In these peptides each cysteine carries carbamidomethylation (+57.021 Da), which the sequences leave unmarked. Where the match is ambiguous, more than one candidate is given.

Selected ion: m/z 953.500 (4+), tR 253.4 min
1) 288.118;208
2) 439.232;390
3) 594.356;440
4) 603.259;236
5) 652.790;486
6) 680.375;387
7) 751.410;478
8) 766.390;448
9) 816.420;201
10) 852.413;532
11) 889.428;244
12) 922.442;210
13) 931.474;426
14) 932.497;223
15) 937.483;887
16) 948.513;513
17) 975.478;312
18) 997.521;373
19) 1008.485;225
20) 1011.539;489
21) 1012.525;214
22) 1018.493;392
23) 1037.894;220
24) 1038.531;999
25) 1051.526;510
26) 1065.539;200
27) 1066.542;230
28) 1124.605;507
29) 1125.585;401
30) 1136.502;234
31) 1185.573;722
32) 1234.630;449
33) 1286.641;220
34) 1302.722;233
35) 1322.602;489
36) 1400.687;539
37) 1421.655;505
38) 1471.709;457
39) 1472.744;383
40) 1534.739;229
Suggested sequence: SPSIRNVQELKEAIKSLQWMAGGTFTGEALQYTR with an M+1 precursor
Probability: 90%
Explained intensity: 40%; Source protein: Collagen alpha-1(VI) chain (COL6A1, P12109); Protein positions: 678-711; Species: Homo sapiens; Precursor neutral mass: 3809.971 Da (M+1 peak); Order not fixed by the main ion series: S1-E9, K11-M20, G27-E28, L30-Q31, Y32-R34
Identified fragments: internal TGE = 288.118; y3 = 439.232; y5 = 680.375; y6 = 751.410; y8 = 937.483; b9 = 1011.539; y9 = 1038.531; b10 = 1124.605; y10 = 1185.573; y11 = 1286.641; y13 = 1400.687; y14 = 1471.709

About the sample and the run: Sample species: Homo sapiens. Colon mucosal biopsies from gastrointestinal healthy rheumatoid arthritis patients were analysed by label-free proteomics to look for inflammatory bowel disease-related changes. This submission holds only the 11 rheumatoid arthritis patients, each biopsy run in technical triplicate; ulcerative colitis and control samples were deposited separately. Sample details: material: colon mucosa biopsy; clinical group: rheumatoid arthritis, gastrointestinal healthy; method: label-free LC-MS/MS, Q Exactive Plus, positive DDA. The proteins were cleaved with trypsin. The fragmentation method was HCD.